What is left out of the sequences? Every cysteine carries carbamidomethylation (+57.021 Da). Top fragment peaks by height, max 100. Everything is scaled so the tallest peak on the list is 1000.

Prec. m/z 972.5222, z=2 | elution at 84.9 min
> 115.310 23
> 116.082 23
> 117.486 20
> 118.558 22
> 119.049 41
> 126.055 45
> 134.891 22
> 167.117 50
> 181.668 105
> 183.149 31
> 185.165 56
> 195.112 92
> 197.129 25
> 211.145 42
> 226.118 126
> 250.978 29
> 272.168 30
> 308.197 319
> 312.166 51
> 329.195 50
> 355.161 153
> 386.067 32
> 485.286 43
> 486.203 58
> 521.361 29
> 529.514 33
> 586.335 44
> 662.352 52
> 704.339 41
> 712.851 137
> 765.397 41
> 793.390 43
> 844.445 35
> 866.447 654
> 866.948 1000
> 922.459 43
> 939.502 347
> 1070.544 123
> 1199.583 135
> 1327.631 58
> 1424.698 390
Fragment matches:
y2 +PR	272.168
y3 +G	329.195
y5 +GV	485.286
y6 +T	586.335
y9 +PQQ	939.502
y10 +M	1070.544
y11 +E	1199.583
y12 +Q	1327.631
y13 +P	1424.698
y13^2+	712.851
y16^2+ +PPL	866.447
y3-NH3	312.166
y13-NH3^2+	704.339
a2	185.165
internal PP-CO	167.117
internal LP-CO	183.149
internal PP	195.112
internal LP	211.145
internal PQ	226.118
internal LPP	308.197
internal PQE	355.161
internal PQEM	486.203
internal PPLPQE	662.352
y16^2+ isotope	866.948
Call: VLPPLPQEMPQQTGVGPR (prob. 0.99)
Modifications: none
Molecular formula: C86H142N24O25S
Theoretical neutral mass: 1943.0299 Da
Neutral mass: 1943.030 Da

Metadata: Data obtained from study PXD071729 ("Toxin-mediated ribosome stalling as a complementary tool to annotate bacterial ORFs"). Sample species: Mycobacterium tuberculosis H37Rv. The proteins underwent trypsin digestion. Mass spectrometer used: Orbitrap Eclipse.